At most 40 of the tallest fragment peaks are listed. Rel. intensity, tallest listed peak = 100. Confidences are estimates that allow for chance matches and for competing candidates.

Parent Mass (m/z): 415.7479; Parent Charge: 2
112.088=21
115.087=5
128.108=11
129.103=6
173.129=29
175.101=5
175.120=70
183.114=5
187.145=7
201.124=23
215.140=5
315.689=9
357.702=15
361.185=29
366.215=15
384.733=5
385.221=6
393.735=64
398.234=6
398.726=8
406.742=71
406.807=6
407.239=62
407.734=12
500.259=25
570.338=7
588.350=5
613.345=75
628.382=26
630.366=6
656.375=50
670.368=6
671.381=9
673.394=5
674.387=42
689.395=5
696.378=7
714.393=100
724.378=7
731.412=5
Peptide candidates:
#1 VTLRGER (0.90)
Formula: C34H63N13O11; Calculated monoisotopic mass: 829.4770 Da; Mass error: +5.1 ppm; Bond coverage: 4 of 6; From protein: Large ribosomal subunit protein uL5 (rplE, A0A8S0VVW0); Species: Acididesulfobacillus acetoxydans; Neutral mass: 829.481 Da; Residues the ladder does not order: L3-R4, G5-E6
Peaks accounted for: 175.12 = y1, 361.19 = y3, 630.37 = y5, 315.69 = y5(2+), 731.41 = y6, 366.22 = y6(2+), 201.12 = b2, 656.38 = b6, 500.26 = y4-NH3, 613.35 = y5-NH3, 714.39 = y6-NH3, 357.70 = y6-NH3(2+), 183.11 = b2-H2O, 173.13 = a2, 628.38 = a6, 406.74 = prec-H2O(2+), 407.24 = prec-NH3(2+), 187.15 = internal-TL-CO, 215.14 = internal-TL, 112.09 = imm R-NH3

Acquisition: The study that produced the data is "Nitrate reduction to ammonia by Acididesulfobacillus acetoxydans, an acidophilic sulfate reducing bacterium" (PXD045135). Sample source (organism): Acididesulfobacillus acetoxydans. Conditions of this sample: strain: DSM 29876; material: cells; medium: anoxic basal medium with glycerol and yeast extract; time: mid-exponential phase; treatment: nitrate as electron acceptor (20 mM nitrate). Peptides were produced with trypsin as the protease. Instrument and fragmentation method: Orbitrap Exploris 480, HCD.